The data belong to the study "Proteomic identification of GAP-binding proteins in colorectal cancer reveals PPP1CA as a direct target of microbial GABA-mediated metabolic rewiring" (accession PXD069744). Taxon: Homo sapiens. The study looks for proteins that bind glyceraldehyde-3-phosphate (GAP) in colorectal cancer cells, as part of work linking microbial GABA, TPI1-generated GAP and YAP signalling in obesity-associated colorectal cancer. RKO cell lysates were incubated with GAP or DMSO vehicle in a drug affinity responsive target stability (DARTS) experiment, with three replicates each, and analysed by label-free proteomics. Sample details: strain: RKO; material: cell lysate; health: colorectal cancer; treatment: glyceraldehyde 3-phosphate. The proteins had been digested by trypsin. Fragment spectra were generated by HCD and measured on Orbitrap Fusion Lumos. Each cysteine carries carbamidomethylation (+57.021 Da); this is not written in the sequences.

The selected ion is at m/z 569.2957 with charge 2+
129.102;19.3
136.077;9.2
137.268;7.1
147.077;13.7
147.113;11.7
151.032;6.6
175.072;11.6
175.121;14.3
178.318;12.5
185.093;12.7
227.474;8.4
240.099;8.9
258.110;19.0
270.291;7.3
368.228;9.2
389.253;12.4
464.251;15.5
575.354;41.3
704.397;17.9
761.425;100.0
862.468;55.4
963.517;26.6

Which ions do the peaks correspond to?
[(761.425, "y7"), (862.468, "y8"), (575.354, "y5"), (963.517, "y9"), (258.110, "b3-18"), (704.397, "y6"), (175.121, "y1"), (147.077, "a2"), (389.253, "y3"), (175.072, "b2")]

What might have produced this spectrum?
SSTTGESVITR 99%

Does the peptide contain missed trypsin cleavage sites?
It has none.

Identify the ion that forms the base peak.
The ion y7 gives the peak at m/z 761.425; it corresponds to the last 7 residues (GESVITR), charge 1+.

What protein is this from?
Importin subunit alpha-7 (KPNA6, O60684), residues 73 to 83.